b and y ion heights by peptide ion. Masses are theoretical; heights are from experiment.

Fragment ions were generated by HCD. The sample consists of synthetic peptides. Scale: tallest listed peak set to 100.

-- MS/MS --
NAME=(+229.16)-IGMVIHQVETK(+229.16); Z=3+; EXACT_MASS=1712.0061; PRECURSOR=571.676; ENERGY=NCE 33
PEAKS
343.254	3 b1
376.276	18 y1
400.276	2 b2
417.250	2 y5 2+
440.767	61 b6 2+
477.323	40 y2
485.780	33 y6 2+
504.797	100 b7 2+
531.316	16 b3
542.322	3 y7 2+
554.331	28 b8 2+
606.366	72 y3
618.852	15 b9 2+
630.385	53 b4
669.376	1 b10 2+
685.887	3 y10 2+
705.434	81 y4
743.469	87 b5
833.493	31 y5
880.528	16 b6
970.552	5 y6

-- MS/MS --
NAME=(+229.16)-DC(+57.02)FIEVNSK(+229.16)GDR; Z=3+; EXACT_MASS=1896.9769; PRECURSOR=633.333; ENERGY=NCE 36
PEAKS
175.119	100 y1
345.197	24 b1
347.167	4 y3
396.232	4 y5 2+
453.254	4 y6 2+
502.788	54 y7 2+
505.228	28 b2
567.309	4 y8 2+
623.851	7 y9 2+
652.296	59 b3
697.385	7 y10 2+
765.380	30 b4
776.416	4 b9 2+
777.401	37 y11 2+
862.440	98 b11 2+
894.423	54 b5
905.500	11 y6
993.491	7 b6
1004.569	4 y7
1107.534	4 b7
1133.611	13 y8
1246.695	4 y9

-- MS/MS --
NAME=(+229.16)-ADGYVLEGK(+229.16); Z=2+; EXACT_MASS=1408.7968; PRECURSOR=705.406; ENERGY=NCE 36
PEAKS
301.207	28 b1
376.276	16 y1
416.234	100 b2
433.297	80 y2
473.256	25 b3
562.340	44 y3
636.319	61 b4
675.424	60 y4
735.387	67 b5
774.492	31 y5
848.472	42 b6
937.556	9 y6
977.514	45 b7
994.577	61 y7
1034.536	8 b8
1109.604	22 y8

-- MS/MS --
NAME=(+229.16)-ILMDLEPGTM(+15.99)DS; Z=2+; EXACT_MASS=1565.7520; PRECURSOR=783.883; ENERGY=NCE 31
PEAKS
343.254	6 b1
368.112	5 y3
456.338	7 b2
469.160	2 y4
587.379	4 b3
623.234	49 y6
702.406	27 b4
815.490	26 b5
944.532	100 b6
1041.585	5 b7
1098.607	3 b8
1199.654	2 b9

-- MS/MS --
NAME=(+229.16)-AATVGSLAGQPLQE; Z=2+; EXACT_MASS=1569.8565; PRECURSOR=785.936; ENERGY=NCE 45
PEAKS
148.060	8 y1
276.119	20 y2
301.207	44 b1
372.244	60 b2
389.203	4 y3
473.292	98 b3
486.256	10 y4
572.361	43 b4
629.382	56 b5
716.414	100 b6
829.498	24 b7
900.535	15 b8
957.557	9 b9
1085.615	4 b10

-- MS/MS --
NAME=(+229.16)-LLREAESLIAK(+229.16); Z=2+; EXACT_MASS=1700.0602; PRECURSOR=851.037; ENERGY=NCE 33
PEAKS
343.254	19 b1
376.276	100 y1
447.313	87 y2
456.338	10 b2
514.801	1 b7 2+
560.397	26 y3
571.343	7 b8 2+
612.439	20 b3
623.372	6 y9 2+
627.885	9 b9 2+
663.403	11 b10 2+
673.481	9 y4
679.914	13 y10 2+
741.482	11 b4
760.513	46 y5
812.519	4 b5
889.556	7 y6
941.562	33 b6
960.593	16 y7
1028.594	4 b7
1089.635	11 y8
1141.678	9 b8
1254.762	19 b9
1325.799	19 b10
1358.820	3 y10

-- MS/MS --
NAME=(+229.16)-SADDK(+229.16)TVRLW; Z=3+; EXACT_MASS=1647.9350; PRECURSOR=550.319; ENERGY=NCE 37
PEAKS
205.097	28 y1
317.202	16 b1
318.181	16 y2
388.239	9 b2
474.282	16 y3
503.266	75 b3
516.332	100 y6 2+
538.803	84 b6 2+
573.351	12 y4
573.845	88 y7 2+
588.337	53 b7 2+
618.293	78 b4
631.359	12 y8 2+
666.877	19 y9 2+
674.398	9 y5

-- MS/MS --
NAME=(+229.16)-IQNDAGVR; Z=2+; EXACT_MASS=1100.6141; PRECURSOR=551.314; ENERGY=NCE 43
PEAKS
175.119	55 y1
274.187	2 y2
331.209	6 y3
343.254	25 b1
402.246	100 y4
471.313	17 b2
517.273	4 y5
585.356	9 b3
631.316	4 y6
700.383	57 b4
759.374	12 y7
771.420	12 b5
828.441	29 b6

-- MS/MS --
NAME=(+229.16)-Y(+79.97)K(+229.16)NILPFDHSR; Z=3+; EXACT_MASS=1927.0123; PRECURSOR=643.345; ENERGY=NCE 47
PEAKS
175.119	58 y1
262.151	15 y2
379.683	1 y6 2+
399.210	100 y3
415.733	3 b2 2+
472.754	46 b3 2+
473.200	10 b1
514.237	5 y4
529.296	14 b4 2+
585.838	9 b5 2+
661.305	5 y5
758.358	29 y6
765.412	1 b8 2+
871.442	7 y7
944.501	6 b3
984.526	3 y8
1057.585	2 b4
1098.569	1 y9

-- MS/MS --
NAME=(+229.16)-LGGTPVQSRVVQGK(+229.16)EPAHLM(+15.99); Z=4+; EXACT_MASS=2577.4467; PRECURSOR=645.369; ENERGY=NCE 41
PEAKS
166.053	49 y1
279.137	35 y2
343.254	18 b1
400.276	8 b2
416.196	12 y3
457.297	11 b3
558.345	55 b4
563.333	10 b9 2+
584.286	5 y5
612.867	6 b10 2+
622.716	11 b14 3+
655.398	2 b5
662.401	5 b11 2+
665.730	61 b15 3+
698.081	30 b16 3+
721.760	100 b17 3+
754.466	10 b6
754.941	3 b13 2+
767.446	14 b18 3+
882.525	3 b7
933.570	1 b14 2+
969.557	2 b8
998.091	1 b15 2+
1082.136	1 b17 2+

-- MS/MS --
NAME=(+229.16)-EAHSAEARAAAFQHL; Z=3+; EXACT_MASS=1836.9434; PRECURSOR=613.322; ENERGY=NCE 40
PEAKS
132.102	3 y1
269.161	75 y2
284.158	12 b3 2+
327.674	10 b4 2+
359.213	37 b1
363.193	8 b5 2+
379.203	4 y7 2+
427.714	9 b6 2+
430.250	38 b2
463.232	7 b7 2+
541.283	16 b8 2+
567.309	18 b3
576.802	6 b9 2+
612.320	29 b10 2+
647.839	100 b11 2+
654.341	11 b4
721.373	75 b12 2+
725.378	9 b5
785.402	69 b13 2+
854.421	20 b6
925.458	3 b7
1184.617	5 y11
1294.670	3 b11